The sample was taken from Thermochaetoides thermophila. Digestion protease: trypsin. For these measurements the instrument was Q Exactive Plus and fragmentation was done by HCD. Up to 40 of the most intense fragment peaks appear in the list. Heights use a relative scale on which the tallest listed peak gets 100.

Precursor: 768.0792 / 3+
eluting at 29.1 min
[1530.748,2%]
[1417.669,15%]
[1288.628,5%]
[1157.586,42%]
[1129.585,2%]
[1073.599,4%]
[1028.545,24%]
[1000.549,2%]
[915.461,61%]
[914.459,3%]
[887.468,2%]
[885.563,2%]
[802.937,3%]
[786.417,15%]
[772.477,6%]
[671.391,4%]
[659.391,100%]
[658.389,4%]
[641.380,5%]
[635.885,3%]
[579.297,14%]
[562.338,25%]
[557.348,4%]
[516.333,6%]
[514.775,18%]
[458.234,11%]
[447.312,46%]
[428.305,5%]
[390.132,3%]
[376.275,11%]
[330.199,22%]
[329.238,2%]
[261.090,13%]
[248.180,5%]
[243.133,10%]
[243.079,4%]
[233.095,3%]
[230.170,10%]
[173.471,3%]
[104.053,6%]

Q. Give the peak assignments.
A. [(104.053, "immonium M"), (230.170, "intact tag"), (233.095, "EM-CO internal"), (243.079, "EM-H2O internal"), (243.133, "EL internal"), (261.090, "EM internal"), (329.238, "b1"), (330.199, "y4^2+"), (376.275, "y1"), (390.132, "EME internal"), (428.305, "b2"), (447.312, "y2"), (557.348, "b3"), (562.338, "y3"), (641.380, "y4-H2O"), (659.391, "y4"), (671.391, "b4"), (772.477, "y5"), (786.417, "b5"), (885.563, "y6"), (887.468, "a6"), (915.461, "b6"), (1000.549, "a7"), (1028.545, "b7"), (1129.585, "a8"), (1157.586, "b8"), (1288.628, "b9"), (1417.669, "b10"), (1530.748, "b11")]

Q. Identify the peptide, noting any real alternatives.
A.
#1 [TMT6plex]-VVENDELEMEIIPN[Deamidated]AK[TMT6plex], 99%

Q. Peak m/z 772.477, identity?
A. m/z 772.477: y5, the last 5 residues (IPNAK), charge 1+.

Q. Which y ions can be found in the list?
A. y1, y2, y3, y4, y5 and y6.